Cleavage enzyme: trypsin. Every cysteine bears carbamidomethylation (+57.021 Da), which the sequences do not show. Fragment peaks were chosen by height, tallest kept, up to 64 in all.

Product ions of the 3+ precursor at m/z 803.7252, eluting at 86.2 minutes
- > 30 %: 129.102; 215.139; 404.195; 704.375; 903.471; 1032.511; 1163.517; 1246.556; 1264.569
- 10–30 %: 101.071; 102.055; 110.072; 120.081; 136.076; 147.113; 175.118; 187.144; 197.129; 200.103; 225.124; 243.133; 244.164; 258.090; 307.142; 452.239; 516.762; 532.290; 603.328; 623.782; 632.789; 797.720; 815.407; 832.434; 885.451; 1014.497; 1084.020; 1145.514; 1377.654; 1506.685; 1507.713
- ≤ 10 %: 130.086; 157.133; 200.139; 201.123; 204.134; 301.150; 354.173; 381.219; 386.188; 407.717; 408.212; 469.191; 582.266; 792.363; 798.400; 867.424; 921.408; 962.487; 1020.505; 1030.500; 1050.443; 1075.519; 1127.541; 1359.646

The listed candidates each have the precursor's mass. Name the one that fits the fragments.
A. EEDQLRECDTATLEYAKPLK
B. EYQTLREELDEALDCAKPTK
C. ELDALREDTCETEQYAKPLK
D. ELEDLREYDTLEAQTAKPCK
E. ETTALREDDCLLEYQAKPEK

ELEDLREYDTLEAQTAKPCK, choice D. Match counts for b and y ions: 2 for A, 2 for B, 3 for C, 19 for D and 1 for E.

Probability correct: 99%
Assigned peaks: y1 147.113 | y2 307.142 | y3 404.195 | y4 532.290 | y5 603.328 | y6 704.375 | y7 832.434 | y8 903.471 | y8²⁺ 452.239 | y9 1032.511 | y9²⁺ 516.762 | y18²⁺ 1084.020 | b2 243.133 | b9 1163.517 | b9²⁺ 582.266 | b10 1264.569 | b10²⁺ 632.789 | b11 1377.654 | b12 1506.685 | y1-H2O 129.102 | y1-NH3 130.086 | y3-H2O 386.188 | y7-NH3 815.407 | y7-H2O²⁺ 407.717 | y7-NH3²⁺ 408.212 | y8-H2O 885.451 | y9-H2O 1014.497 | y13-NH3 1507.713 | b2-H2O 225.124 | b4-H2O 469.191 | b7-H2O 867.424 | b9-H2O 1145.514 | b10-H2O 1246.556 | b10-H2O²⁺ 623.782 | b11-H2O 1359.646 | a1 102.055 | a2 215.139 | prec-H2O³⁺ 797.720 | internal AQ 200.103 | internal AK 200.139 | internal PC 258.090 | internal AQT 301.150 | imm Q 101.071 | imm Y 136.076